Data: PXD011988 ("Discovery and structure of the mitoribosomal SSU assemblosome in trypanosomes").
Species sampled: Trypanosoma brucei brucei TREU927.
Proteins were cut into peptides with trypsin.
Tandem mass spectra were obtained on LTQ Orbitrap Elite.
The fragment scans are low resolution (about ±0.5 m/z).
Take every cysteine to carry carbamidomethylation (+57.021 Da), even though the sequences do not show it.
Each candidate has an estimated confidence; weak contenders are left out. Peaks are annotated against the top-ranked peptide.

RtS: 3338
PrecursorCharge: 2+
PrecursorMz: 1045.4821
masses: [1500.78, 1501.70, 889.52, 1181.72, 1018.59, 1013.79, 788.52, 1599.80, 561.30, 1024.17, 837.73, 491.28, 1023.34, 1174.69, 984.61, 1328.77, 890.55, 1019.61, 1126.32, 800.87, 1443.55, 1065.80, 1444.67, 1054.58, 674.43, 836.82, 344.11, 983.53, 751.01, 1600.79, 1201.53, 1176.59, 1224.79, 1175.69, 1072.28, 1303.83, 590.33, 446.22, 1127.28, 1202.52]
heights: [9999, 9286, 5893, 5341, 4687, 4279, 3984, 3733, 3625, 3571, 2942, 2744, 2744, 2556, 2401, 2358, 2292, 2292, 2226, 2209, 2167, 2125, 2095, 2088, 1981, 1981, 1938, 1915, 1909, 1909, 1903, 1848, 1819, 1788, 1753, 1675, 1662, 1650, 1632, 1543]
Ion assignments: {"446.22": "y4", "561.30": "y5 +D", "674.43": "y6 +I", "788.52": "y7 +N", "889.52": "y8 +T", "1018.59": "y9 +E", "1181.72": "y10 +Y", "1328.77": "y11 +M(ox)", "1500.78": "y13 +GD", "751.01": "y13^2", "1599.80": "y14 +V", "491.28": "b4", "590.33": "b5 +V", "1201.53": "b10", "344.11": "b3-H2O", "890.55": "y8 13C", "1019.61": "y9 13C", "1202.52": "b10 13C", "1501.70": "y13 13C", "1600.79": "y14 13C"}
Best match: FVDEVGDM(ox)YETNIDSVLK
Match probability: 0.99
PTMs: oxidation on M8
Formula: C91H140N20O34S
Calculated monoisotopic mass: 2088.9562 Da
Precursor error: -3.1 ppm
Share of listed intensity explained: 61%
Backbone bonds with an ion: 10 of 17
Protein: Uncharacterized protein (Tb06.26G9.1150, Q586Y7)
Location: 388-405
Protein's organism: Trypanosoma brucei
Neutral mass: 2088.950 Da